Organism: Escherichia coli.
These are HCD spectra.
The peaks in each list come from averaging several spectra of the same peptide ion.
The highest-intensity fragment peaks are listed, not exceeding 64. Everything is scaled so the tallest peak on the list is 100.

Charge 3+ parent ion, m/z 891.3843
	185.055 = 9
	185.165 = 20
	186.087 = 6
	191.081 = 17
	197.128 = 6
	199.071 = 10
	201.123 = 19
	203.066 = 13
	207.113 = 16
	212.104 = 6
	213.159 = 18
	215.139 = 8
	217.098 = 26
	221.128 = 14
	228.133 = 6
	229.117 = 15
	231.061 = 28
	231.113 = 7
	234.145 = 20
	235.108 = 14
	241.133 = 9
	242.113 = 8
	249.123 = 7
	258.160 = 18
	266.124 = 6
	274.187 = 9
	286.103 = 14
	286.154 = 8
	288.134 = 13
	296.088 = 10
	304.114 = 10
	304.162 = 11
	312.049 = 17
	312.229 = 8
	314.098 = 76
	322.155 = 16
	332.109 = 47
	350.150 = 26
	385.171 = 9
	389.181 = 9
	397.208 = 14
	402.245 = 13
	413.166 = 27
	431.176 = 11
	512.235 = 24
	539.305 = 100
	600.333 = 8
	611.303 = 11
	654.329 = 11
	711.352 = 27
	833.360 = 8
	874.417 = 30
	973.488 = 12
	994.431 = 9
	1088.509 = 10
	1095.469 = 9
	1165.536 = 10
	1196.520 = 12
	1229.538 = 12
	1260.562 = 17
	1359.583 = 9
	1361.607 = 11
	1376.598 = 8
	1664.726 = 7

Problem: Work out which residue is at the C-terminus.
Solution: The residue is arginine (R).

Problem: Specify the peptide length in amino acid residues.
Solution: Number of residues: 23.

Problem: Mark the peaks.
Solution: 274.187 y2 +VR, 402.245 y3 +Q, 539.305 y4 +H, 654.329 y5 +N[Deamidated], 711.352 y6 +G, 874.417 y7 +Y, 973.488 y8 +V, 1088.509 y9 +D, 1260.562 y11 +GD, 1361.607 y12 +T, 1664.726 y15 +SDT, 231.061 b2 +DD, 332.109 b3 +T, 431.176 b4 +V, 1095.469 b9, 314.098 b3-H2O, 413.166 b4-H2O, 203.066 a2, 304.114 a3, 201.123 int. TV, 228.133 int. QV, 229.117 int. VE, 258.160 int. WV-CO, 266.124 int. HQ, 286.154 int. WV, 322.155 int. YW-CO, 350.150 int. YW

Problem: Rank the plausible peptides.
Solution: DDTVYWVESDTTGDDVYGN[Deamidated]HQVR, probability 99%

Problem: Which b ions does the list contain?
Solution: b2, b3, b4 and b9.

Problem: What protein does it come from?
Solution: Probable dimethyl sulfoxide reductase chain YnfF (ynfF, P77783), residues 75 to 97.

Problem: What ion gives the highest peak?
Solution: m/z 539.305 corresponds to y4, i.e. the last 4 residues (HQVR), charge 1+.